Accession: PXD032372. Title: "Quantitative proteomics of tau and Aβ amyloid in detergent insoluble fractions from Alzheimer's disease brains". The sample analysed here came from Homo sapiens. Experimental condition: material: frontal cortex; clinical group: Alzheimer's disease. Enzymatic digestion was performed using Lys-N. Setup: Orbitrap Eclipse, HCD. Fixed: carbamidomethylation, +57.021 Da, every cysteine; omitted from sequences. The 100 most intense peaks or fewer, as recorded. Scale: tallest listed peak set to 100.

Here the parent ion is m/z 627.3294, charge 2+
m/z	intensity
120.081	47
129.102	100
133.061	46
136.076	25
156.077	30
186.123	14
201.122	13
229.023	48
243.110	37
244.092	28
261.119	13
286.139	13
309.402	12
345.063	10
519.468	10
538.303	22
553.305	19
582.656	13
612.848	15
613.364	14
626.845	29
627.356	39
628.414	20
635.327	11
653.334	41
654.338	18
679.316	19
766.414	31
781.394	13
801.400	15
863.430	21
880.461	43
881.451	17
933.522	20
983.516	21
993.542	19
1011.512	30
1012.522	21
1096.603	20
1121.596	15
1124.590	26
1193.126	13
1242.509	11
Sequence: KYFVDINIQN
Confidence: 99%
Chemical formula: C58H88N14O17
Theoretical neutral mass: 1252.6452 Da
Error: -0.7 ppm
Matched intensity: 39%
Bond coverage: 6 of 9
Residues the ladder does not order: K1-V4
Assigned peaks: y1 +N at 133.061, y2 +Q at 261.119, b4 at 538.303, b5 +D at 653.334, b6 +I at 766.414, b7 +N at 880.461, b8 +I at 993.542, b9 +Q at 1121.596, y2-H2O at 243.110, y2-NH3 at 244.092, b7-NH3 at 863.430, imm(F) at 120.081, imm(Y) at 136.076, b5 13C at 654.338